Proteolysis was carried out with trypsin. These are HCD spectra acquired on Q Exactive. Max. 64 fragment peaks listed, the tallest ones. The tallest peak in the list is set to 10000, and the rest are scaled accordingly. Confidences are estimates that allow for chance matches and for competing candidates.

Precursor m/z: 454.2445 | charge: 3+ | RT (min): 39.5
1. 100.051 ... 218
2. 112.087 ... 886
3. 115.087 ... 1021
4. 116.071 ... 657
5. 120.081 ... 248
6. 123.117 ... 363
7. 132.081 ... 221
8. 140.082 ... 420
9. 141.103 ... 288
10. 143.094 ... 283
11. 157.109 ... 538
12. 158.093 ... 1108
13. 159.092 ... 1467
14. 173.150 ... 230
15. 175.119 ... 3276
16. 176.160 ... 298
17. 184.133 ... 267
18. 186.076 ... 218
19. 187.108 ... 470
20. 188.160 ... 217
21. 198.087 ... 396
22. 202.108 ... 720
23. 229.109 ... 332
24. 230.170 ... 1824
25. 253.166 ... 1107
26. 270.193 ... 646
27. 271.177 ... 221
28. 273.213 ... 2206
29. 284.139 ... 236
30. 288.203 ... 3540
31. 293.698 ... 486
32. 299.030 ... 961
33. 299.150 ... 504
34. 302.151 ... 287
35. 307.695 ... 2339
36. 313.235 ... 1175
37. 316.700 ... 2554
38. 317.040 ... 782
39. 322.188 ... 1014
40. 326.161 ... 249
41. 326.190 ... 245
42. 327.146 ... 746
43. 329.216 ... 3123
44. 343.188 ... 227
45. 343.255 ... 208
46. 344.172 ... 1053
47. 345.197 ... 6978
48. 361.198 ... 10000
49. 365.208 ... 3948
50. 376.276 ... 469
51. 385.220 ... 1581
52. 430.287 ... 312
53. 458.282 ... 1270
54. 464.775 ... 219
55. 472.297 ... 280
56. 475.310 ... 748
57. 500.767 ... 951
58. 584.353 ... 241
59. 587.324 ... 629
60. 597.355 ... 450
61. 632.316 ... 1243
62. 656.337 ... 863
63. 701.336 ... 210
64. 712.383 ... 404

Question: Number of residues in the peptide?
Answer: 9 amino acid residues.

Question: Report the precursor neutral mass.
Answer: 1359.712 Da, i.e. (m/z − 1.00728) × 3.

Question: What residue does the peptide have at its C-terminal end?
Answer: Arginine (R)

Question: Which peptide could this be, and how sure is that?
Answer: [TMT6plex]-DLRDVGDWR
Estimated confidence: high

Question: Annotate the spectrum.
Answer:
- 112.09: imm. R-NH3
- 157.11: y1-H2O
- 158.09: y1-NH3
- 159.09: imm. W
- 175.12: y1
- 230.17: tag ion
- 270.19: LR internal
- 307.70: b3 2+
- 343.19: y2-H2O
- 344.17: y2-NH3
- 345.20: b1
- 361.20: y2
- 365.21: b4 2+
- 385.22: LRD internal
- 430.29: a2
- 458.28: b2
- 500.77: b7 2+
- 597.36: b3-NH3
- 632.32: y5
- 712.38: b4-NH3

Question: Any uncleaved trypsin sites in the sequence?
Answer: 1 missed: after R3.

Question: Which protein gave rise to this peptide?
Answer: Troponin I, fast skeletal muscle (Tnni2, P13412), residues 154 to 162.

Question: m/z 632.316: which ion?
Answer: m/z 632.316 represents y5, namely the last 5 residues (VGDWR), charge 1+.